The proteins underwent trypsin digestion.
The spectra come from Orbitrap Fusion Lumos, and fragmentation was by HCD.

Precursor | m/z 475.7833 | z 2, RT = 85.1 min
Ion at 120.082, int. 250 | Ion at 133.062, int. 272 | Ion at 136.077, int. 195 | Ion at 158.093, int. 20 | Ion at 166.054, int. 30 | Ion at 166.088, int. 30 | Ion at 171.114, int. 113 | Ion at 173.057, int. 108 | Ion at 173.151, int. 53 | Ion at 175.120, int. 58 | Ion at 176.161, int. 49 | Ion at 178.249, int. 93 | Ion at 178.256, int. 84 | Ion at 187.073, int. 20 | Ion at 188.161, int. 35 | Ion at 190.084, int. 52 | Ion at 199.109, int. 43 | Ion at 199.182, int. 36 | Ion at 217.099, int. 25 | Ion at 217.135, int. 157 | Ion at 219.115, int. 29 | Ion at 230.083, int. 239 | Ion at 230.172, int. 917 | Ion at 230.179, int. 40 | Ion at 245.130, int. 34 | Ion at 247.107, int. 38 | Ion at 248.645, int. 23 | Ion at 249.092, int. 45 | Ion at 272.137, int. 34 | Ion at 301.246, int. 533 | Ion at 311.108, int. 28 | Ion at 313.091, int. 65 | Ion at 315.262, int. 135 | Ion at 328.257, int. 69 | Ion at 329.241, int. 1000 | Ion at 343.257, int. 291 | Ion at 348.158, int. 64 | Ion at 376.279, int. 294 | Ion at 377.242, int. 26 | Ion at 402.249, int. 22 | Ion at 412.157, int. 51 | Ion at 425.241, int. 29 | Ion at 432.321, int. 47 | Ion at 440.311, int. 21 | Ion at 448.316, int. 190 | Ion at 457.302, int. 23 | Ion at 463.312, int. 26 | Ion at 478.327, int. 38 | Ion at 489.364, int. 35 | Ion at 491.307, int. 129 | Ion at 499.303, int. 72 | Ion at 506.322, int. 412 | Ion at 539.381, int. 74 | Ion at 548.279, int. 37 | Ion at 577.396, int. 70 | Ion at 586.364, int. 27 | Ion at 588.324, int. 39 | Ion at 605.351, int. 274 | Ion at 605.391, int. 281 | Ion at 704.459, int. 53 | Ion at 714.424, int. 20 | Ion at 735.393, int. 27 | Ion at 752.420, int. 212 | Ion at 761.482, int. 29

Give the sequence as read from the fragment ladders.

The neutral mass is 949.552 Da for the 2+ precursor at m/z 475.7833.

From a start of water plus a proton (19.018), the y ions read from the C-terminal end:
y1 133.062: +114.044 = N
y2 190.084: +57.022 = G
y3 247.107: +57.023 = G
Step from the last y ion to MH+: 703.45 = a gap (residues unknown)

b ions: N-terminus first, starting mass one proton (1.007):
b1 343.257: +342.250 = L/I with the terminal +229.16
b2 506.322: +163.065 = Y
b3 605.391: +99.069 = V
b4 704.459: +99.068 = V
b5 761.482: +57.023 = G
The gap from the last b ion to the whole peptide (MH+, less water) is 171.07, which corresponds to a gap consistent with G + N

The peptide matched here is (tmt)-IYVVGGN; its mass is calculated as 949.544 Da. Caveat: nothing in these steps tells L from I.

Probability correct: 98%
Peaks accounted for:
230.172: tag ion
506.322: b2
343.257: b1
605.391: b3
133.062: y1
136.077: imm Y
315.262: a1
173.057: y2-NH3
577.396: a3
704.459: b4
190.084: y2
478.327: a2
247.107: y3
761.482: b5